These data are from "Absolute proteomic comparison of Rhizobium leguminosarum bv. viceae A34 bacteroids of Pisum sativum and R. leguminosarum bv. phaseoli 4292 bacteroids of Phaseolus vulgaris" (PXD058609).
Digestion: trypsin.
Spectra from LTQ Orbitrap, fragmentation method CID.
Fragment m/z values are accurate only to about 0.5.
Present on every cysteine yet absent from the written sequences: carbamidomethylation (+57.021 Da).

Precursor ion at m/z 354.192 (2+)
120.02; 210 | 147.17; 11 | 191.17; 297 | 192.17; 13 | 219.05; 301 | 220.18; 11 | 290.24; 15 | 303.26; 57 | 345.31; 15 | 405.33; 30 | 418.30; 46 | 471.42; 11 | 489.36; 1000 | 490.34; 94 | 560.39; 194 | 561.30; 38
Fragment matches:
147.17,y1
191.17,a2
219.05,b2
290.24,b3
303.26,y3
405.33,b4
418.30,y4
489.36,y5
490.34,y5+i
560.39,y6
561.30,b6
Rank 1: FAADGVK
Reliability: almost certain, 99%
Other candidates: none found
Mods: none
Explained intensity: 89%
Bonds covered: 5 of 6
Neutral mass: 706.369 Da
Order not shown by the fragments: G5-V6